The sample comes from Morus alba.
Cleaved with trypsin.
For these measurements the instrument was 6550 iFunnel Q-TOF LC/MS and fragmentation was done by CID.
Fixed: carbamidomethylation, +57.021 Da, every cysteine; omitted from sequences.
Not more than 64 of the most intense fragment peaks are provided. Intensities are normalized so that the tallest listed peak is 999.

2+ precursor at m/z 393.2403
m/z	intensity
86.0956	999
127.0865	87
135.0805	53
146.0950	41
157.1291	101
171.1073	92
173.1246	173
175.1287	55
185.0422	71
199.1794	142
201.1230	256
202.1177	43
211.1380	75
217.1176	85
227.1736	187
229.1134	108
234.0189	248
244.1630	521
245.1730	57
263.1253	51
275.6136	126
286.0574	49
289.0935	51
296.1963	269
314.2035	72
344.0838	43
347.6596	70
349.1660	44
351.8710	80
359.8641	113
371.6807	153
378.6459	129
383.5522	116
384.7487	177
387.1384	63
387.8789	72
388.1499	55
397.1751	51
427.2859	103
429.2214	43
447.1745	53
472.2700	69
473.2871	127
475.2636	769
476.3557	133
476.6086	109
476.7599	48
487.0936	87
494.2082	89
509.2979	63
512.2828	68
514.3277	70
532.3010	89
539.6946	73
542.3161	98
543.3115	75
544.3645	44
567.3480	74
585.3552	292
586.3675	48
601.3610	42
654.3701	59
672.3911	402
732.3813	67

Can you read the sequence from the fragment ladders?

A precursor at m/z 393.2403 with charge 2+ means a neutral mass of 784.466 Da.

Start at 19.018 (water plus a proton) and follow the y series from the C-terminus:
y2 244.1630: +225.1452 = a mass that would fit K + P
y4 472.2700: +228.1070 = a mass that would fit D + L/I, or E + V, or M + P
y5 585.3552: +113.0852 = L/I
y6 672.3911: +87.0359 = S
Subtract the last y ion from the whole peptide (MH+): 113.08 = L/I

b ladder as read from the N-terminus, with a proton (1.007) as the base:
b2 201.1230: +200.1157 = a mass that would fit L/I + S, or T + V
b3 314.2035: +113.0805 = L/I
b4 427.2859: +113.0824 = L/I
b5 542.3161: +115.0302 = D
From the end of the b ladder to the whole peptide (MH+, less water): 225.15 = a mass that would fit K + P

So far the sequence reads LSLLD[225.1452 Da], with masses in place of the unread parts. I and L are not distinguished.

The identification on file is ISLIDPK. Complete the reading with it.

225.1452 Da is PK, whose residues add up to 225.148.
Whole peptide: calculated 784.469 Da, measured 784.466.

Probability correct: 95%
Matched peaks:
mz,ion
86.0956,imm(L/I)
244.1630,y2
672.3911,y6
585.3552,y5
296.1963,b3-H2O
201.1230,b2
173.1246,a2
427.2859,b4
542.3161,b5
567.3480,y5-H2O
314.2035,b3
472.2700,y4
654.3701,y6-H2O